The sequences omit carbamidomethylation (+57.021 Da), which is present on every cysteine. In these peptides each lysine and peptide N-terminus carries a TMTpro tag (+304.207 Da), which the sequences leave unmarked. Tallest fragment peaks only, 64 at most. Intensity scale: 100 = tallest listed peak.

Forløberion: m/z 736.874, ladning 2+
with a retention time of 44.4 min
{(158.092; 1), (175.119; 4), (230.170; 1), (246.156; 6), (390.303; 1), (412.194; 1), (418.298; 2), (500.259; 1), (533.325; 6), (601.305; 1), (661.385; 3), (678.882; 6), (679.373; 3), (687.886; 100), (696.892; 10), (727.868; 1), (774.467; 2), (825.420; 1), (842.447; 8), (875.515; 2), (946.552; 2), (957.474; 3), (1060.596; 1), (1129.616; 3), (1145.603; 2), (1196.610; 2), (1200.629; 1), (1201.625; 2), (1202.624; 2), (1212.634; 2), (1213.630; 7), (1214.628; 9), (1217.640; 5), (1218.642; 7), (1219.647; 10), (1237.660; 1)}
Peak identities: 175.119 y1 | 246.156 y2 | 418.298 b1 | 533.325 b2 | 661.385 b3 | 774.467 b4 | 875.515 b5 | 946.552 b6 | 1060.596 b7 | 158.092 y1-NH3 | 500.259 y5-H3PO4 | 601.305 y6-H3PO4 | 842.447 y8-H3PO4 | 957.474 y9-H3PO4 | 1129.616 b8-H3PO4 | 390.303 a1 | 687.886 p-H3PO4++ | 727.868 p-H2O++
Ranking:
  LDQLTANS[+79.9663]AR (very high)
Formula: C52[13C]7H103N16[15N]2O23P | Intensity explained: 67% | Bonds covered: 9 of 9 | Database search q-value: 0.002 | Order not shown by the fragments: none

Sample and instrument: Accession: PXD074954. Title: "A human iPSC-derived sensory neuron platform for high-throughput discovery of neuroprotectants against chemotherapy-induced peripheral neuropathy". The sample originates from Homo sapiens. Experimental condition: run type: fraction series; extract: Fe-NTA phosphopeptide enrichment; fraction: 22. The sample was digested using trypsin. MS instrument: Orbitrap Ascend | fragmentation: HCD.